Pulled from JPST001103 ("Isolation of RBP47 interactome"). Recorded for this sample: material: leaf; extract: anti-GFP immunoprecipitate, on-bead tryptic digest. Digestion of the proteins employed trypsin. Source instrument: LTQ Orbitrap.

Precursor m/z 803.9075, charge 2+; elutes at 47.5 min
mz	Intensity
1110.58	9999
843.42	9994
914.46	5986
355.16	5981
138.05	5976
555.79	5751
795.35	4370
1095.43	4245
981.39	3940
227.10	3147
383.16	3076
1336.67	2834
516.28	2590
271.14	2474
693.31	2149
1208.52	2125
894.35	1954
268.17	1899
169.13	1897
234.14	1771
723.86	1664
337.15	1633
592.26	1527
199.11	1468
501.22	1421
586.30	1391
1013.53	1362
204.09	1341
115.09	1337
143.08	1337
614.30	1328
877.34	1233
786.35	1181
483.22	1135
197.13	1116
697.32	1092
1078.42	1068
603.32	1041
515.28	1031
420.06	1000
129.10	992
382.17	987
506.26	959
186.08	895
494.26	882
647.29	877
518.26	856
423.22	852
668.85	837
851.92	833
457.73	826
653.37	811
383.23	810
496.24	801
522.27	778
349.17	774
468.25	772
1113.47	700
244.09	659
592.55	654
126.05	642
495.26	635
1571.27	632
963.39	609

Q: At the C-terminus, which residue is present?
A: K = lysine.

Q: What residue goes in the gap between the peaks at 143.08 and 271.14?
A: Gap 128.06: glutamine (Q), residue mass 128.06.

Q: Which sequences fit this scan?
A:
1. AAQPEPVAPVENAGEK (firm)

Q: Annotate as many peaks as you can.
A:
1110.58  y11
843.42  y8
914.46  y9
355.16  internal QPE
555.79  y11 2+
1336.67  y13
271.14  b3
268.17  internal PVA
723.86  y14-H2O 2+
337.15  internal QPE-H2O
1013.53  y10
115.09  a2
143.08  b2
129.10  y1-H2O
494.26  internal PEPVA
647.29  y6
518.26  y5
423.22  internal PEPV
457.73  y9 2+